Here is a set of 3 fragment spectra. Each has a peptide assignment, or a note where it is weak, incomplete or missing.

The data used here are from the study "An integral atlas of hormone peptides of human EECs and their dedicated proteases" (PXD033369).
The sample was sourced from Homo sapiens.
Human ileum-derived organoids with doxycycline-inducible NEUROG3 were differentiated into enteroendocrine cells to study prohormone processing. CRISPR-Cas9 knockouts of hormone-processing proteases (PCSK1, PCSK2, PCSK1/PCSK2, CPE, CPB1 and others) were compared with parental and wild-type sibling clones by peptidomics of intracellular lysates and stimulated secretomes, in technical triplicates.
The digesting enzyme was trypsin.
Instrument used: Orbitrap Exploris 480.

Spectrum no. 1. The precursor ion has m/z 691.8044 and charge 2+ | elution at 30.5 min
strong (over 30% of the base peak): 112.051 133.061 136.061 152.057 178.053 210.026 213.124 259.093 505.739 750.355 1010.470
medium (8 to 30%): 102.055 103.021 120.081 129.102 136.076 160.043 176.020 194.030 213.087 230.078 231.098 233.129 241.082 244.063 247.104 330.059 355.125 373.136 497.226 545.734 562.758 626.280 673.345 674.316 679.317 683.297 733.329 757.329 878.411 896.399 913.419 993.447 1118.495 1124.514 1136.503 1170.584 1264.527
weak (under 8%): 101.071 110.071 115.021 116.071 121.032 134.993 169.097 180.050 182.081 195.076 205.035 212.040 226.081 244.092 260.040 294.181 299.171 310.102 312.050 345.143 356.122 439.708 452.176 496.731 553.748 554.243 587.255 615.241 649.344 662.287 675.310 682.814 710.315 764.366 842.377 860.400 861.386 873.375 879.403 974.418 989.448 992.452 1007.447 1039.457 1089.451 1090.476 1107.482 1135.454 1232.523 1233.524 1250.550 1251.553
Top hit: EENPYARFENN
P(correct): 99%
Organism: Homo sapiens
Ion assignments: 1010.47 (y8) | 505.74 (y8++) | 750.36 (y6) | 133.06 (y1) | 259.09 (b2) | 355.13 (b3-H2O) | 241.08 (b2-H2O) | 1124.51 (y9) | 102.06 (a1) | 993.45 (y8-NH3) | 679.32 (y5) | 247.10 (y2) | 136.08 (immonium Y) | 913.42 (y7) | 231.10 (a2) | 562.76 (y9++) | 497.23 (y8-NH3++) | 1136.50 (b9) | 373.14 (b3) | 1118.50 (b9-H2O) | 733.33 (y6-NH3) | 120.08 (immonium F) | 230.08 (y2-NH3) | 896.40 (y7-NH3) | 1107.48 (y9-NH3) | 992.45 (y8-H2O) | 842.38 (b7-H2O) | 1233.52 (b10-NH3) | 554.24 (y9-NH3++) | 1251.55 (b10 iso1) | 662.29 (y5-NH3) | 1250.55 (b10) | 244.09 (internal EN) | 345.14 (a3) | 989.45 (b8-H2O) | 226.08 (internal EN-H2O) | 452.18 (b4-H2O) | 496.73 (y8-H2O++) | 615.24 (b5-H2O)

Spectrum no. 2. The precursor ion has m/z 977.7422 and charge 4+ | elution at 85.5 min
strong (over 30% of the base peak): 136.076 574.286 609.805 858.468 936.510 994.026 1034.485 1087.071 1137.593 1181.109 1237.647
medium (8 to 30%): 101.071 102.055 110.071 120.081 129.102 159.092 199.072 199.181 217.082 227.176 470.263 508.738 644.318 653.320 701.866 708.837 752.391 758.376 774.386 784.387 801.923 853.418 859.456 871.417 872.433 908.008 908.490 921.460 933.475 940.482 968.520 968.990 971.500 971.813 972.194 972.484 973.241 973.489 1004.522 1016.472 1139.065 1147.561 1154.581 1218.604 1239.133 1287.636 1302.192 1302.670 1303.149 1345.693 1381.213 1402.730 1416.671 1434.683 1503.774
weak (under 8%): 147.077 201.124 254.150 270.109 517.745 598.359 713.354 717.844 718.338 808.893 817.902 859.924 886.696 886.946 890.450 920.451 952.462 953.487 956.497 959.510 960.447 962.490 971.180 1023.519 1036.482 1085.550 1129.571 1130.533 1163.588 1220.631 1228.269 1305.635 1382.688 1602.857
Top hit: ILGQEGDASYLASEISTWDGVIVTPSEKAYEKPPEK
P(correct): 99%
Organism: Homo sapiens
Ion assignments: 1181.11 (y21++) | 994.03 (y18++) | 1087.07 (y19++) | 936.51 (y17++) | 1034.49 (b10) | 136.08 (immonium Y) | 1137.59 (y20++) | 858.47 (y15++) | 1237.65 (y22++) | 470.26 (y4) | 159.09 (immonium W) | 1218.60 (b12) | 129.10 (y1-H2O) | 1147.56 (b11) | 1402.73 (y12) | 102.06 (immonium E) | 801.92 (y14++) | 1345.69 (y24++) | 1434.68 (b14) | 199.18 (a2) | 853.42 (b9-H2O) | 752.39 (y13++) | 701.87 (y12++) | 227.18 (b2) | 1016.47 (b10-H2O) | 217.08 (internal SE) | 1503.77 (y13) | 871.42 (b9) | 1381.21 (y25++) | 1287.64 (b13-H2O) | 973.49 (parent-NH3++++) | 199.07 (internal SE-H2O) | 784.39 (b8) | 1416.67 (b14-H2O) | 908.01 (y16++) | 973.24 (parent-H2O++++) | 101.07 (immonium Q) | 1305.64 (b13) | 598.36 (y5) | 713.35 (b7) | 1602.86 (y14) | 201.12 (internal IS) | 1129.57 (b11-H2O) | 1130.53 (b11-NH3)

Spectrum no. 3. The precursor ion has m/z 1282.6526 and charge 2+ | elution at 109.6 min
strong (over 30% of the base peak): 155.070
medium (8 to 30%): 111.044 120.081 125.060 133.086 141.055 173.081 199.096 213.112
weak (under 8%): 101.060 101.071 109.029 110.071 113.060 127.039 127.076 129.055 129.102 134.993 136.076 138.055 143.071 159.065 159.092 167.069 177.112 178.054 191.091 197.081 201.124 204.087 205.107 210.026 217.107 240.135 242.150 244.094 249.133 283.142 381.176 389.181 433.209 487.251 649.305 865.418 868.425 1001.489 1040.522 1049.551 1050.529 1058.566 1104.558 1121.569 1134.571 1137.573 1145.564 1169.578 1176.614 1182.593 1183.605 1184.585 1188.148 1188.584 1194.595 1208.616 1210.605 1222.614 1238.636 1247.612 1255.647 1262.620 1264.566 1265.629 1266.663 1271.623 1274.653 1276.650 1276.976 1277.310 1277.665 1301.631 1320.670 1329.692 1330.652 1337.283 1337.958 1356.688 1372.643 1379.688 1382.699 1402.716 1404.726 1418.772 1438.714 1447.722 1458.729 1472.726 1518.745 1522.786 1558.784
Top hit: unknown